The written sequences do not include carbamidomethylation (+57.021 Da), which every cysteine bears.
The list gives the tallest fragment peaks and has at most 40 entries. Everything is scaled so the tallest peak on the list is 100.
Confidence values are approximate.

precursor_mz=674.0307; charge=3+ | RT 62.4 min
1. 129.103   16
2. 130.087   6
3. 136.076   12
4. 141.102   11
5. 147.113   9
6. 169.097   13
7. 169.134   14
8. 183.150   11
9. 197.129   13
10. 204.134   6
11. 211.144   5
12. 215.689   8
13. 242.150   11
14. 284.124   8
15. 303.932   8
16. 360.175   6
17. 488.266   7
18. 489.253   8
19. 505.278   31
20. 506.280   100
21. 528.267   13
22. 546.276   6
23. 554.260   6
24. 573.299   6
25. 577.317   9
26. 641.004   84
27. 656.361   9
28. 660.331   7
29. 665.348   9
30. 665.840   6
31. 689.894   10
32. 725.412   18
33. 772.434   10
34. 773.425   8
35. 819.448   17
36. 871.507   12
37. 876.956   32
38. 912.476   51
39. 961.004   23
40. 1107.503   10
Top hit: VPADGMAGPRPVVLSGPSGAGK (strong)
PTMs: none
Cleavages seen: 10 of 21
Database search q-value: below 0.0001
From protein: Isoform 2 of Guanylate kinase (Guk1, Q64520-2)
Residues: 17-38
Species: Mus musculus
Annotation: 641.004 = y21 3+, 912.476 = y20 2+, 876.956 = y19 2+, 961.004 = y21 2+, 725.412 = y16 2+, 819.448 = y18 2+, 129.103 = y1-H2O, 169.134 = a2, 197.129 = b2, 689.894 = y15 2+, 147.113 = y1, 284.124 = internal-PAD, 660.331 = y8, 204.134 = y2, 573.299 = y7, 130.087 = y1-NH3

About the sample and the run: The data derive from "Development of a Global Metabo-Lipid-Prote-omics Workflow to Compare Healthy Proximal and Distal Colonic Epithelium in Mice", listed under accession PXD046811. Species: Mus musculus. Sample details: genotype: wild type; health: healthy. The enzyme used for digestion was trypsin. Instrument = Q Exactive HF-X; fragmentation = HCD.